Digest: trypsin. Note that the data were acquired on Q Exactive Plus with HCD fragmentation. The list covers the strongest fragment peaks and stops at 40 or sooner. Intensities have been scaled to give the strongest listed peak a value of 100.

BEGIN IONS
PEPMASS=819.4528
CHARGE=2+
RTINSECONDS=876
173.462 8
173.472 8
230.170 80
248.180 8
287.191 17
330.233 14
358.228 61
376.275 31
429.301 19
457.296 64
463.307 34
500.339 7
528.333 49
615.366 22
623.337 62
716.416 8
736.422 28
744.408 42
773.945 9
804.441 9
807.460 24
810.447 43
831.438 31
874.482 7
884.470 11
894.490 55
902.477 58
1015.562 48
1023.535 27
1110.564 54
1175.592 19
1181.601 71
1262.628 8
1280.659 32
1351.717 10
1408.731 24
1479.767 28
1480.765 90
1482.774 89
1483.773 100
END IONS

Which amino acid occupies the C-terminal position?
Lysine (K).

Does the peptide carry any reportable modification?
Yes, the following: a TMT 6/10/11-plex tag on the N-terminus, carbamidomethylation on C10 and a TMT 6/10/11-plex tag on K12.

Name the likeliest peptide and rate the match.
[+229.1629]-GAVASESAIC[+57.0215]SK[+229.1629], 99%

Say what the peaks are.
- 376.275: y1
- 463.307: y2
- 623.337: y3
- 736.422: y4
- 807.460: y5
- 894.490: y6
- 1023.535: y7
- 1110.564: y8
- 1181.601: y9
- 1280.659: y10
- 1351.717: y11
- 287.191: b1
- 358.228: b2
- 457.296: b3
- 528.333: b4
- 615.366: b5
- 744.408: b6
- 831.438: b7
- 902.477: b8
- 1015.562: b9
- 1175.592: b10
- 1262.628: b11
- 884.470: b8-H2O
- 330.233: a2
- 429.301: a3
- 500.339: a4
- 716.416: a6
- 874.482: a8
- 810.447: precursor-H2O 2+
- 230.170: whole tag

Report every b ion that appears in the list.
b1, b2, b3, b4, b5, b6, b7, b8, b9, b10 and b11.

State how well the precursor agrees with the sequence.
Expected m/z 819.4503; deviation +3.1 ppm.

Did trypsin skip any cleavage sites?
Zero.

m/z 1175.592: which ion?
For m/z 1175.592, the assignment is b10: the first 10 residues (GAVASESAIC), charge 1+.